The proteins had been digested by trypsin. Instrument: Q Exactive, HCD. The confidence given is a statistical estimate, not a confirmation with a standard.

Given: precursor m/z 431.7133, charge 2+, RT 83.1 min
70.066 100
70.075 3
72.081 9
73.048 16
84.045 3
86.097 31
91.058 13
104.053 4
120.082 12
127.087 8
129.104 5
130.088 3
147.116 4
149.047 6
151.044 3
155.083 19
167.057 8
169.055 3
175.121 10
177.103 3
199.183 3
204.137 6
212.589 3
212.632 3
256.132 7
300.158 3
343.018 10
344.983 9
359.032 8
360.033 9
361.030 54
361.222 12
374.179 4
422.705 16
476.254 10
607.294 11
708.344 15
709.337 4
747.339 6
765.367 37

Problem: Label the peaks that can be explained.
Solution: 175.121 is y1 +R | 361.222 is y3 +SV | 476.254 is y4 +D | 607.294 is y5 +M | 708.344 is y6 +T | 765.367 is y7 +G | 155.083 is b2 +PG | 256.132 is b3 +T | 374.179 is y7-H2O(2+) | 127.087 is a2 | 422.705 is precursor-H2O(2+) | 70.066 is Imm-P | 72.081 is Imm-V | 104.053 is Imm-M

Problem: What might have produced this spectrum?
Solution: PGTMDSVR, high, 99%

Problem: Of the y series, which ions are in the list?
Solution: y1, y3, y4, y5, y6 and y7.